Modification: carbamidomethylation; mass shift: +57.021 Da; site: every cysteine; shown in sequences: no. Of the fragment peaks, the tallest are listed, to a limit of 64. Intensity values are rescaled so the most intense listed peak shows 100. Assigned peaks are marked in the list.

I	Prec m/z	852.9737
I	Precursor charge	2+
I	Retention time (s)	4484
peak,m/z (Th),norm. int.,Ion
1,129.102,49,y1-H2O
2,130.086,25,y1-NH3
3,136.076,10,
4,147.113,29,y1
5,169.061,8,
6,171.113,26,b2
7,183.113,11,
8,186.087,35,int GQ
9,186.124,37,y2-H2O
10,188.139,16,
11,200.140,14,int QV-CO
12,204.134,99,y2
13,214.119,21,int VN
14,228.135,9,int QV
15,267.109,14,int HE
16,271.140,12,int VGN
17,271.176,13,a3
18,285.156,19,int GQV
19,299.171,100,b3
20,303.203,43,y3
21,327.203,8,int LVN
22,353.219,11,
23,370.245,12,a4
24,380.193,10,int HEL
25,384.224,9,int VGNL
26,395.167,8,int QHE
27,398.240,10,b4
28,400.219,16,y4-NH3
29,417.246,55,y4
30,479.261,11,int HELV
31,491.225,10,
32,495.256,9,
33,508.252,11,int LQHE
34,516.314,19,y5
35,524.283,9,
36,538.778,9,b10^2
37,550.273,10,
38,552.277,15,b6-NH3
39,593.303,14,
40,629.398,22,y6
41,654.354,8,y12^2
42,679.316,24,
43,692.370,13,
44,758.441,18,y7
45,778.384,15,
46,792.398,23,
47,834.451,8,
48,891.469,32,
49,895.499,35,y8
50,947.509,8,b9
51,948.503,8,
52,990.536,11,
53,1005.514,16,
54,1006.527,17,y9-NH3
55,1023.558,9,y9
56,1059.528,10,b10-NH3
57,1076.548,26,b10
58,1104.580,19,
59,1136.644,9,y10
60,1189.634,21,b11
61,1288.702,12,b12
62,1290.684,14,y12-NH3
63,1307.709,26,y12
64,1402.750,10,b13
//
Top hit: IGQVGNLQHELVNVGK
Confidence: 99%
Also possible: none in contention
PTMs: none
Theoretical neutral mass: 1703.9319 Da
Intensity explained: 78%
Protein match: Large ribosomal subunit protein uL2 (rplB, P60431)
Position in protein: 192-207
Protein's organism: Staphylococcus aureus
Measured neutral mass: 1703.933 Da
Order not shown by the fragments: I1-G2, G5-N6

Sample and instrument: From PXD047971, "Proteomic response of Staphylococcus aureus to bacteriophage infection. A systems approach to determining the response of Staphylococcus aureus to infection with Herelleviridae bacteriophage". organism=Staphylococcus aureus. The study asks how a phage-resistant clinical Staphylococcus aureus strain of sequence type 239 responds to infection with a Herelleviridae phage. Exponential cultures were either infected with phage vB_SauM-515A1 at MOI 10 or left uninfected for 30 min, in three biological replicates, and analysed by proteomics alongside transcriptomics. Protease for the digest: trypsin. MS instrument: Q Exactive HF.